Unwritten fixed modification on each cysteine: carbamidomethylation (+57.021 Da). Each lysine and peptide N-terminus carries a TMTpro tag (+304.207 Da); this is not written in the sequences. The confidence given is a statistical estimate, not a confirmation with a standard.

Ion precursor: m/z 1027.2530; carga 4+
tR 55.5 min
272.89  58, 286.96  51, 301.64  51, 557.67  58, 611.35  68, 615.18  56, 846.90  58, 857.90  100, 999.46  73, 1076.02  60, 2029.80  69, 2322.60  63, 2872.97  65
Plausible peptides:
* AHCLSEVEHDTMPADLPAIAADFVEDQEVCK | 60%
Peak assignments:
| m/z | ion |
|---|---|
| 857.90 | b12++ |
| 999.46 | b15++ |
| 611.35 | y2 |

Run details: Species: Mus musculus. Sample conditions: material: medial prefrontal cortex. Digestion: trypsin. MS/MS acquired on Orbitrap Fusion Lumos.